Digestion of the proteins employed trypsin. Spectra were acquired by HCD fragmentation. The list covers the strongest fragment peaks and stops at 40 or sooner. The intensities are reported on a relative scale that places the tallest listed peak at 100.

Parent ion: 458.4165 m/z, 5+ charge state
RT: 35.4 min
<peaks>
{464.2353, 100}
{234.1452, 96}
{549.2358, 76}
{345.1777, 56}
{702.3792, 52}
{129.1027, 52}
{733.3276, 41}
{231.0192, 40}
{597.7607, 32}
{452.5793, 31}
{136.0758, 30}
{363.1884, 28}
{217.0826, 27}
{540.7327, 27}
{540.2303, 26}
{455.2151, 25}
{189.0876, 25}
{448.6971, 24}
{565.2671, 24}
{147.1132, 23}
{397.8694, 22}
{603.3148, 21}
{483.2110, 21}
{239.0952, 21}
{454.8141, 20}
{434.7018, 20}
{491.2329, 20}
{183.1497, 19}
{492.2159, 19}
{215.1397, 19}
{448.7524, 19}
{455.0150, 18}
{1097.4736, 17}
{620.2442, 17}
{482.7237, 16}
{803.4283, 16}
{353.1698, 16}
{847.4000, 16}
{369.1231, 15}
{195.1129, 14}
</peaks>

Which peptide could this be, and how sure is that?
SEEHHLYSNPIKEEMTESK, 99%

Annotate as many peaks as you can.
{"y4": 464.2353, "y2": 234.1452, "b9 2+": 549.2358, "y3-H2O": 345.1777, "y1-H2O": 129.1027, "b6": 733.3276, "b10 2+": 597.7607, "imm(Y)": 136.0758, "y3": 363.1884, "b2": 217.0826, "b9-H2O 2+ 13C": 540.7327, "b9-H2O 2+": 540.2303, "precursor-NH3 5+ 13C": 455.2151, "a2": 189.0876, "b7 2+": 448.6971, "b14 3+": 565.2671, "y1": 147.1132, "y10 3+": 397.8694, "b8-H2O 2+": 483.2110, "precursor-H2O 5+": 454.8141, "y8 2+": 491.2329, "b8 2+": 492.2159, "precursor-NH3 5+": 455.0150, "b9": 1097.4736, "b5": 620.2442, "y8-NH3 2+": 482.7237, "b14 2+": 847.4000}